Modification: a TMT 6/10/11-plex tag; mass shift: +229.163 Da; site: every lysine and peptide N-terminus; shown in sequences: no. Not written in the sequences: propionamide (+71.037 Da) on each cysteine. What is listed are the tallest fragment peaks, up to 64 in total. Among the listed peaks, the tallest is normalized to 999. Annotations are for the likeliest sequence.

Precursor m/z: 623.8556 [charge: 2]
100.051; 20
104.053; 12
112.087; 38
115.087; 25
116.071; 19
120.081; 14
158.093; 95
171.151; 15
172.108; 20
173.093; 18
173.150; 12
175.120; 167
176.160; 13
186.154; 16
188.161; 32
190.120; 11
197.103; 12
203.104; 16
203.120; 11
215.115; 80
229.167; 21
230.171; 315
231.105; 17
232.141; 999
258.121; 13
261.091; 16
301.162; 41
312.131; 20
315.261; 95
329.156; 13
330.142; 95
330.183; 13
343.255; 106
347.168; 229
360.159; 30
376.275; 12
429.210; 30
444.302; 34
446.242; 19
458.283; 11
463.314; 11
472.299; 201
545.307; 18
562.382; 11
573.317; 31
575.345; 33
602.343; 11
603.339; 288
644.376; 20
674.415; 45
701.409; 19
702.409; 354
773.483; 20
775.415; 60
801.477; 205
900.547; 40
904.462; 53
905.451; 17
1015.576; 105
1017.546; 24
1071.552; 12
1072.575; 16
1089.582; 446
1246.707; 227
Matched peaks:
| m/z | ion |
|---|---|
| 232.141 | y(2) |
| 702.409 | b(4) |
| 230.171 | whole tag |
| 603.339 | b(3) |
| 347.168 | y(3) |
| 1246.707 | precursor |
| 801.477 | b(5) |
| 472.299 | b(2) |
| 175.120 | y(1) |
| 343.255 | b(1) |
| 1015.576 | b(7) |
| 158.093 | y(1)-NH3 |
| 315.261 | a(1) |
| 330.142 | y(3)-NH3 |
| 215.115 | y(2)-NH3 |
| 775.415 | y(7) |
| 904.462 | y(8) |
| 674.415 | a(4) |
| 900.547 | b(6) |
| 112.087 | Imm-R-NH3 |
| 444.302 | a(2) |
| 575.345 | a(3) |
| 429.210 | y(4)-NH3 |
| 360.159 | internal-EMV |
| 644.376 | y(6) |
| 773.483 | a(5) |
| 446.242 | y(4) |
| 545.307 | y(5) |
| 261.091 | internal-EM |
| 330.183 | internal-MVV |
| 329.156 | y(3)-H2O |
| 104.053 | Imm-M |
Likeliest peptide: LEMVVVN[Deamidated]GR
Match confidence: secure, 99%
Mass error: +1.0 ppm
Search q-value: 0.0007
Source protein: Neurofascin (Nfasc, A0A087WPX3)
Location: 906-914
Species: Mus musculus
Observed mass: 1245.697 Da
Order not shown by the fragments: none

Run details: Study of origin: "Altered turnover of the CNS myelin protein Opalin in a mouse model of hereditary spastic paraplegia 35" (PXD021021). The sample comes from Mus musculus. The sample: material: brain myelin; mixed conditions: wild type and FA2H knockout at 6, 13 and 17 months. Peptides were produced with trypsin as the protease. Instrument used: LTQ Orbitrap Velos. Fragment m/z values are singly charged equivalents where a charge could be assigned, and as recorded otherwise.